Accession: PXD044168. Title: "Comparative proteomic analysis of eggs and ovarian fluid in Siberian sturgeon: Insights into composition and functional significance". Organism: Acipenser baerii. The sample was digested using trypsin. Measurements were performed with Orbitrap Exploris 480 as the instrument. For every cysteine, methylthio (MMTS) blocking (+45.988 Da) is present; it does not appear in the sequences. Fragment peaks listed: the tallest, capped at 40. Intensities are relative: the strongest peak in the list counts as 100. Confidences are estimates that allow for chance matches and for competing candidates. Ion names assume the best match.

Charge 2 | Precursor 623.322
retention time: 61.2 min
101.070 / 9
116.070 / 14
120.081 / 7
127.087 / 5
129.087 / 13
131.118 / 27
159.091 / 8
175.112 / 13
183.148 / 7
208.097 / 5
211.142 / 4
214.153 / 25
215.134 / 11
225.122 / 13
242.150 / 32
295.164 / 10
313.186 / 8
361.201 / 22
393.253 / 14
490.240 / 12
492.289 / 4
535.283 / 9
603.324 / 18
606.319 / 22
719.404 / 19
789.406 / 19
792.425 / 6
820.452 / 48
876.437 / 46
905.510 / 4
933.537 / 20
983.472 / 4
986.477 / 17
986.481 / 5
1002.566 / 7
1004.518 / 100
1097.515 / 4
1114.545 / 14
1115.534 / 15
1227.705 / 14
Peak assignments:
* 361.201 = y2 +WR
* 490.240 = y3 +E
* 603.324 = y4 +L
* 789.406 = y5 +W
* 876.437 = y6 +S
* 242.150 = b2 +LQ
* 986.481 = y7-H2O
* 1114.545 = y8-H2O
* 1115.534 = y8-NH3
* 225.122 = b2-NH3
* 214.153 = a2
* 101.070 = immonium Q
* 159.091 = immonium W
Assignment: LQQSWLEWR
Confidence: almost certain, 99%
Modified residues: none
Formula: C58H84N16O15
Calculated mass: 1244.6302 Da
Bond coverage: 6 of 8
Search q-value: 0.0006
Stretches of unproven order: L1-Q2, W8-R9
Looks chimeric with: QIAITLAATSTR (2+, m/z 623.36): b3 313.186, y5 535.283, y6 606.319, y7 719.404, y8 820.452, y9 933.537